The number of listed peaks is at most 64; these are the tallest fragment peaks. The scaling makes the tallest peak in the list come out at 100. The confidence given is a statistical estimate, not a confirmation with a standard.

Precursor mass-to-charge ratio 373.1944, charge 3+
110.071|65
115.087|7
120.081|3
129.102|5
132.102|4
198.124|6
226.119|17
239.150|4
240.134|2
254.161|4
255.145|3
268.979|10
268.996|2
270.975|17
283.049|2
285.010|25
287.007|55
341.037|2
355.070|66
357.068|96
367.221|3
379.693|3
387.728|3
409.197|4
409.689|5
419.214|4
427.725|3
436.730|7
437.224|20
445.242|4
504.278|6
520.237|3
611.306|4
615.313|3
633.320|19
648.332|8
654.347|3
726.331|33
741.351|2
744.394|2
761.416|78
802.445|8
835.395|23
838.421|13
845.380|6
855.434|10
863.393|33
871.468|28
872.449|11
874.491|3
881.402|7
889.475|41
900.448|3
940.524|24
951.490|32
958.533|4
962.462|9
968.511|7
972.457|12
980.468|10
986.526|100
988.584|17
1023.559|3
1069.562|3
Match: MPQKERESI - 99%
Elemental formula: C46H80N14O16S
Calculated monoisotopic mass: 1116.5597 Da
Share of listed intensity explained: 30%
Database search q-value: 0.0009
Source protein: Eukaryotic initiation factor 4A-III (EIF4A3, P38919)
Protein's organism: Homo sapiens
Neutral mass: 1116.561 Da
Order not fixed by the main ion series: R6-S8
Labelled peaks:
m/z 132.10: y1
m/z 504.28: y4
m/z 633.32: y5
m/z 761.42: y6
m/z 889.48: y7
m/z 445.24: y7^2
m/z 986.53: y8
m/z 615.31: y5-H2O
m/z 744.39: y6-NH3
m/z 871.47: y7-H2O
m/z 872.45: y7-NH3
m/z 436.73: y7-NH3^2
m/z 968.51: y8-H2O

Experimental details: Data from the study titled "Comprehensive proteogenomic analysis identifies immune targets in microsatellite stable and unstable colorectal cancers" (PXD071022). Source organism: Homo sapiens. Conditions of this sample: material: primary tumor tissue (colon); clinical group: colorectal adenocarcinoma; extract: HLA class I peptides (W6/32 immunoprecipitation). No protease step here; the peptides were measured undigested. MS instrument: Orbitrap Ascend.